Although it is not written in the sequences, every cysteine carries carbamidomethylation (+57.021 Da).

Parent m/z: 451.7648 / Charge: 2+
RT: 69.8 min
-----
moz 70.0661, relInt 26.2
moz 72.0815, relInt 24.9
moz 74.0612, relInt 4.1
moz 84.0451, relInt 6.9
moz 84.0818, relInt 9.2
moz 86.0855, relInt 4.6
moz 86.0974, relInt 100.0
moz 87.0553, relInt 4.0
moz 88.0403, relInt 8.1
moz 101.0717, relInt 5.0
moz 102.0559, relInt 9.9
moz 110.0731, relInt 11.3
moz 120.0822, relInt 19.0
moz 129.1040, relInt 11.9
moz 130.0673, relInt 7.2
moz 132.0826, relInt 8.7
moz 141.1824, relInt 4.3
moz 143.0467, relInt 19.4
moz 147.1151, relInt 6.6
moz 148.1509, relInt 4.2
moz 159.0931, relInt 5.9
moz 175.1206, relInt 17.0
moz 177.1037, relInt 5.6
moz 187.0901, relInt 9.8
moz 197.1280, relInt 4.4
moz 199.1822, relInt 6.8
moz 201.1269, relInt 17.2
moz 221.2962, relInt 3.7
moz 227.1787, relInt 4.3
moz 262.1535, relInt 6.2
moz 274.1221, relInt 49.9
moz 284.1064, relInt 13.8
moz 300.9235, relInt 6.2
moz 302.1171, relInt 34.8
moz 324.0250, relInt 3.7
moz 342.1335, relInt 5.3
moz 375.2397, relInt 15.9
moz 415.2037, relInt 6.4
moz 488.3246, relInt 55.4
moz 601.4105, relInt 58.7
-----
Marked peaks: y1 at 175.12; y2 at 262.15; y3 at 375.24; y4 at 488.32; y5 at 601.41; b2 at 302.12; b3 at 415.20; b2-H2O at 284.11; a1 at 88.04; a2 at 274.12; int IL-CO at 199.18; int IS at 201.13; int IL at 227.18; imm(L/I) at 86.10; imm(W) at 159.09
First choice: DWILISR
Match probability: 0.98
Also possible: none
Calculated monoisotopic mass: 901.5022 Da | Precursor mass error: +14.3 ppm | Matched intensity: 64% | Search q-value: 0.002 | Protein match: Phosphatidylinositol-3-phosphatase SAC1 (SACM1L, Q9NTJ5) | Position in protein: 207-213 | Organism: Homo sapiens | Measured neutral mass: 901.515 Da | Cleavage: one end was not made by the enzyme | Residues whose order the peaks leave open: D1-W2

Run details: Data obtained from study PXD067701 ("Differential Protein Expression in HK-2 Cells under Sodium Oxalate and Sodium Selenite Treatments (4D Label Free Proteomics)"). The sample analysed here came from Homo sapiens. The protein sample was treated with trypsin for digestion. Data were collected with HCD fragmentation on Q Exactive.